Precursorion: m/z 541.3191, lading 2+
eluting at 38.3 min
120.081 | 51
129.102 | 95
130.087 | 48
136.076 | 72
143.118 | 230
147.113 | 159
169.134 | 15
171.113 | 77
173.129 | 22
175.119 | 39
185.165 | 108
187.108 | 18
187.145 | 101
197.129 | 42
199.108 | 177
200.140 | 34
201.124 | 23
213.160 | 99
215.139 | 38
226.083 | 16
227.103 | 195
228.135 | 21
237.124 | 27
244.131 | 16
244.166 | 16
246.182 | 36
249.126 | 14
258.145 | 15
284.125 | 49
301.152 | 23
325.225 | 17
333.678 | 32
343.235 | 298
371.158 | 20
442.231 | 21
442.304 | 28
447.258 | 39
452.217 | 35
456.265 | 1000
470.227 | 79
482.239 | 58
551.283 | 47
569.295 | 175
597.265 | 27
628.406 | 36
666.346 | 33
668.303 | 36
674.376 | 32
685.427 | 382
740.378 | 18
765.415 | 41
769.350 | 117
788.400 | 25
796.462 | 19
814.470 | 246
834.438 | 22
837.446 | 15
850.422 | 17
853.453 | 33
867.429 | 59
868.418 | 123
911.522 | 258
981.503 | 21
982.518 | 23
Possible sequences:
  AVPEGSVVPVK (confidence 99%)
Modified residues: none
Calculated mass: 1080.6179 Da
Precursor mass error: +5.3 ppm
Cleavages seen: 8 of 10
Measured neutral mass: 1080.624 Da
Assignments:
| m/z | ion |
|---|---|
| 129.102 | y1-H2O |
| 130.087 | y1-NH3 |
| 143.118 | a2 |
| 147.113 | y1 |
| 169.134 | VP-CO internal |
| 171.113 | b2 |
| 187.108 | SV internal |
| 197.129 | VP internal |
| 199.108 | PE-CO internal |
| 227.103 | PE internal |
| 244.131 | GSV internal |
| 246.182 | y2 |
| 284.125 | PEG internal |
| 325.225 | y3-H2O |
| 343.235 | y3 |
| 371.158 | PEGS internal |
| 442.304 | y4 |
| 447.258 | y9-H2O²⁺ |
| 456.265 | y9²⁺ |
| 470.227 | PEGSV internal |
| 569.295 | PEGSVV internal |
| 628.406 | y6 |
| 685.427 | y7 |
| 796.462 | y8-H2O |
| 814.470 | y8 |
| 911.522 | y9 |

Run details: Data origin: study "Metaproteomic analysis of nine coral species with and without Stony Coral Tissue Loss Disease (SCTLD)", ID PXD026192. Experimental condition: organism: Diploria labyrinthiformis; material: coral nubbin (tissue with skeleton). Proteins were subjected to digestion with trypsin. The instrument used was Orbitrap Fusion Lumos.